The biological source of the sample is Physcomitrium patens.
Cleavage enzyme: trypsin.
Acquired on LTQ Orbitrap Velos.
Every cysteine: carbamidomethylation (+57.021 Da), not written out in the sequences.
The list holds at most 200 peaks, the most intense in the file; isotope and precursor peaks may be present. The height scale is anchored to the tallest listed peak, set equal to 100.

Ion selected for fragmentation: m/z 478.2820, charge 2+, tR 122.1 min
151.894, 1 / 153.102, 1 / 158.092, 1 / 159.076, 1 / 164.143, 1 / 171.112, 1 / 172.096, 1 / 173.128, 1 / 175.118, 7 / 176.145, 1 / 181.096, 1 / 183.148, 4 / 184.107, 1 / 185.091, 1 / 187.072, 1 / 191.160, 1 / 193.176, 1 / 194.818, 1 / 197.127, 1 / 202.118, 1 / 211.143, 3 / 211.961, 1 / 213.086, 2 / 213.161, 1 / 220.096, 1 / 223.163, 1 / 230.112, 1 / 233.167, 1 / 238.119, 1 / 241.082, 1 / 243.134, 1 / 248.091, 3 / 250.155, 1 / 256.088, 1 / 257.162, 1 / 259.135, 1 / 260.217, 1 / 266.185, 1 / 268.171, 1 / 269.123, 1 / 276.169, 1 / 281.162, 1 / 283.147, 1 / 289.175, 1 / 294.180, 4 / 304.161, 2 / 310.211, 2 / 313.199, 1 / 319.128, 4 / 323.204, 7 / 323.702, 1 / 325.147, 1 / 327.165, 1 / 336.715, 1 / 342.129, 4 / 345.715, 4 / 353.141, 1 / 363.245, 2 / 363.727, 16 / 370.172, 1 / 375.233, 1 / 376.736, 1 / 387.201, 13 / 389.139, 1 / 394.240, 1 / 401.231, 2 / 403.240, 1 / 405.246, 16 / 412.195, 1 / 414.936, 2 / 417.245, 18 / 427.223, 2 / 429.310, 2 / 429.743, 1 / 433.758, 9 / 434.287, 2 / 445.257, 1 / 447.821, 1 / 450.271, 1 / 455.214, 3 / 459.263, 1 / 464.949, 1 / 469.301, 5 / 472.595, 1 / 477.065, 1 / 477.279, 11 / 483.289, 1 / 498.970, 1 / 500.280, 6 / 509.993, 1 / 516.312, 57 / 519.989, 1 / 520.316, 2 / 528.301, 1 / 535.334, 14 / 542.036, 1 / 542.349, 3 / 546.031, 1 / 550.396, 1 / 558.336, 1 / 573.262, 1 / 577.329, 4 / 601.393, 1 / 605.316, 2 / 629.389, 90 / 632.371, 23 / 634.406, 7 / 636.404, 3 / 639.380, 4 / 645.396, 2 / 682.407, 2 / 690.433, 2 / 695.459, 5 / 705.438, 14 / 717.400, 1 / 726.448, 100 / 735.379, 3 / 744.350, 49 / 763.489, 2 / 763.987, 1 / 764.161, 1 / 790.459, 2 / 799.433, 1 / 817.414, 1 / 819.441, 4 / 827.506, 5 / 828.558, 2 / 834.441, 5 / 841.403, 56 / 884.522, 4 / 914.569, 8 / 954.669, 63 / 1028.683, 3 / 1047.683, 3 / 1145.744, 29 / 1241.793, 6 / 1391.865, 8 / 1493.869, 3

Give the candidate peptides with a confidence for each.
AGTPLVIER
How sure: secure

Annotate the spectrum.
726.448 is y6, 629.389 is y5, 516.312 is y4, 417.245 is y3, 405.246 is y7-H2O++, 363.727 is y6++, 433.758 is y8-H2O++, 175.118 is y1, 827.506 is y7, 884.522 is y8, 183.148 is internal-PL-CO, 211.143 is internal-PL, 304.161 is y2, 310.211 is internal-PLV, 230.112 is b3, 159.076 is internal-GT, 158.092 is y1-NH3, 327.165 is b4, 243.134 is internal-IE, 202.118 is a3, 213.161 is internal-LV